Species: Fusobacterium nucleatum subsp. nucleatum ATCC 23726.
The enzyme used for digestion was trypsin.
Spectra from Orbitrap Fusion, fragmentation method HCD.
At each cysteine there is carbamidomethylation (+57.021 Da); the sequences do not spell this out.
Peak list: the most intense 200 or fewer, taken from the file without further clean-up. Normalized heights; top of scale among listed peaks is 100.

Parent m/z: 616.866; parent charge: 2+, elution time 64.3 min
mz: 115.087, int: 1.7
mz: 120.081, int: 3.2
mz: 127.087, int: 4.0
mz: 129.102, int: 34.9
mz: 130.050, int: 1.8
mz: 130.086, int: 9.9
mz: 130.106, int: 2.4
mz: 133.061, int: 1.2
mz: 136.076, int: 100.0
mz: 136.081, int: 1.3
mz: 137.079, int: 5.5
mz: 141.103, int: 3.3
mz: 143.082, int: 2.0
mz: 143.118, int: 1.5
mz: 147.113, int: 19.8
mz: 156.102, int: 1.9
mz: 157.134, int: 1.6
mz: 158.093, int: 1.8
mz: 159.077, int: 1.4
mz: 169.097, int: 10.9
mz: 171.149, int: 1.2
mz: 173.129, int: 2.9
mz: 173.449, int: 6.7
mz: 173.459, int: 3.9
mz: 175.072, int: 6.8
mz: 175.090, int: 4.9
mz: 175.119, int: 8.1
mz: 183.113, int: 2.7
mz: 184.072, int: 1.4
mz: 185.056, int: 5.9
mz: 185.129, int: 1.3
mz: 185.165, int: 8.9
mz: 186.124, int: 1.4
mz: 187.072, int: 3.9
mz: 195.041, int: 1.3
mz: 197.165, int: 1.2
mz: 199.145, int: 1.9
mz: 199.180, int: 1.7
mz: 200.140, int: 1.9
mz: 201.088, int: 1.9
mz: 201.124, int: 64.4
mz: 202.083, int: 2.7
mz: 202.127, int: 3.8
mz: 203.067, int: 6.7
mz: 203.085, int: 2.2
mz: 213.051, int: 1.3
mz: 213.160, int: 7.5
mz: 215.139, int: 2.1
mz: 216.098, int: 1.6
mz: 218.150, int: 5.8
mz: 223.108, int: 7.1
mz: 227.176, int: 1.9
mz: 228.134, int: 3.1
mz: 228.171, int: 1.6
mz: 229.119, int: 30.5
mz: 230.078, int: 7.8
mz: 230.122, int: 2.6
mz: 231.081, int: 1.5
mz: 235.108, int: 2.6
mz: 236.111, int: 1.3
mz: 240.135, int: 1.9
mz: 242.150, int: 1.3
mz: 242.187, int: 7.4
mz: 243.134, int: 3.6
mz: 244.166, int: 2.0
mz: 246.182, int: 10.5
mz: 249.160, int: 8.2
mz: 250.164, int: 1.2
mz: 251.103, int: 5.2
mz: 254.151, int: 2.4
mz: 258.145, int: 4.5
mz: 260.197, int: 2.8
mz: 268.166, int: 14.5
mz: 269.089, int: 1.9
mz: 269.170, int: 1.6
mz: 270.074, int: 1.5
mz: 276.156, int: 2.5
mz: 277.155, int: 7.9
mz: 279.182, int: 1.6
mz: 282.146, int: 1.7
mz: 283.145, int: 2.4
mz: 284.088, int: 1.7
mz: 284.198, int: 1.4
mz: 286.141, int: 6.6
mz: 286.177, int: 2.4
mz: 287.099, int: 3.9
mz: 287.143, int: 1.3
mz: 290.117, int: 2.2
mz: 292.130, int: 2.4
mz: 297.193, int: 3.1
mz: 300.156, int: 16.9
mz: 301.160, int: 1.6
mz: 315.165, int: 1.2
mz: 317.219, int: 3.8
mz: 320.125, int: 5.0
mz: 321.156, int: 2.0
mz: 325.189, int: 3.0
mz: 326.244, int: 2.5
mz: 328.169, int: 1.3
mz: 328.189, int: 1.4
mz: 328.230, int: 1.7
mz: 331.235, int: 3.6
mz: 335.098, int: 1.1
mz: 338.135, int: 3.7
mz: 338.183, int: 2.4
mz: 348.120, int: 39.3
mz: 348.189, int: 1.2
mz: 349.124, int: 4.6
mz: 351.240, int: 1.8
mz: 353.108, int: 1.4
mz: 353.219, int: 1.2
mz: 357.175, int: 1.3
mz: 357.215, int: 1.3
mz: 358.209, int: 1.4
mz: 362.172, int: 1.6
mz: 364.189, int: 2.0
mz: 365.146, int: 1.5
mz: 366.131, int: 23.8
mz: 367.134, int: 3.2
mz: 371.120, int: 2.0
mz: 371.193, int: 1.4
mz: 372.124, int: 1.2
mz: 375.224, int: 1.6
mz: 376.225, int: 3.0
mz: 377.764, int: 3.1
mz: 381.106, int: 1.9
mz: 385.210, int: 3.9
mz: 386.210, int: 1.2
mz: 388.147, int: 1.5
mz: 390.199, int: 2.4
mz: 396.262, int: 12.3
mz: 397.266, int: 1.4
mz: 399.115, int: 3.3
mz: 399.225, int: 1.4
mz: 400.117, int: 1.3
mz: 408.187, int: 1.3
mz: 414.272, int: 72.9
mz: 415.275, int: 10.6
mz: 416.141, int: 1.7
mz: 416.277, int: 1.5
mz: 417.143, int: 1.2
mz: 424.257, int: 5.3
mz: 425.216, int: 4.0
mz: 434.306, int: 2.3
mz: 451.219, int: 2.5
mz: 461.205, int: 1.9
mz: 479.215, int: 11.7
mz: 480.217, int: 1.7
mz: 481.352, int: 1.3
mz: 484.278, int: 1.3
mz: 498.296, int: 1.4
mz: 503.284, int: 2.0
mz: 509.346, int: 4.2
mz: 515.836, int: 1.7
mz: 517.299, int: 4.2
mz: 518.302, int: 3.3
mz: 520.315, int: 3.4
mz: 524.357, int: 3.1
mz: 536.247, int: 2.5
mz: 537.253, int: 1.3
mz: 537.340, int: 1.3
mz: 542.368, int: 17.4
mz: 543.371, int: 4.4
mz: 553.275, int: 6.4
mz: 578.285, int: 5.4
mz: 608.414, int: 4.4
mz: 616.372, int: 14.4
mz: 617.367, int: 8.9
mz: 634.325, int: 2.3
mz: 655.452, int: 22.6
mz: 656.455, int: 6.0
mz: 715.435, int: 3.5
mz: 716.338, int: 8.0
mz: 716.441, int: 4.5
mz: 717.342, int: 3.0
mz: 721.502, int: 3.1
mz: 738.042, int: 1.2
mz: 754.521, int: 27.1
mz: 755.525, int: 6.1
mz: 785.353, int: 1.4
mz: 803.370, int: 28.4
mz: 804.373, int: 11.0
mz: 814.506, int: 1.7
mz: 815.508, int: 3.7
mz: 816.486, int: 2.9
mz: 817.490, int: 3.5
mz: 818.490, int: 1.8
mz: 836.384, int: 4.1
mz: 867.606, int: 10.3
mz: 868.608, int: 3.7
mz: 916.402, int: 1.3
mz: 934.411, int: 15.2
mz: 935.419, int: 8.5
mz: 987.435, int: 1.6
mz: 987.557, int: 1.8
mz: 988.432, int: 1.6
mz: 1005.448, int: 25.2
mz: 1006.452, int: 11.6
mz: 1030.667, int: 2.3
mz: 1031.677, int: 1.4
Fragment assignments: 129.10 y_1-H2O; 130.09 y_1-NH3; 130.11 y_1-H2O iso1; 136.08 imm Y; 137.08 imm Y iso1; 141.10 int(PA-CO); 147.11 y_1; 169.10 int(PA); 175.07 a_2; 185.06 b_2-H2O; 185.17 int(LV-CO); 203.07 b_2; 213.16 int(LV); 223.11 int(SY-CO); 228.17 y_2-H2O; 242.19 int(IK); 246.18 y_2; 249.16 int(YL-CO); 250.16 int(YL-CO) iso1; 251.10 int(SY); 268.17 int(PAV); 269.17 int(PAV) iso1; 277.16 int(YL); 297.19 int(KPA); 317.22 y_3; 326.24 int(LVI); 328.23 y_6++; 338.14 a_3; 348.12 b_3-H2O; 349.12 b_3-H2O iso1; 364.19 int(SYL); 366.13 b_3; 367.13 b_3 iso1; 376.23 int(YLV); 377.76 y_7++; 396.26 y_4-H2O; 397.27 y_4-H2O iso1; 414.27 y_4; 415.28 y_4 iso1; 416.28 y_4 iso2; 434.31 y_8++; 451.22 a_4; 461.21 b_4-H2O; 479.22 b_4; 480.22 b_4 iso1; 515.84 y_9++; 542.37 y_5; 543.37 y_5 iso1; 578.29 b_5; 655.45 y_6; 656.46 y_6 iso1; 754.52 y_7; 755.53 y_7 iso1; 867.61 y_8; 868.61 y_8 iso1; 987.56 b_9; 1030.67 y_9; 1031.68 y_9 iso1
First choice: N(+0.98)SYLVIKPAVK [99%]
Mods: deamidation on N1
Chemical formula: C58H97N13O16
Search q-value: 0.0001
Observed mass: 1231.717 Da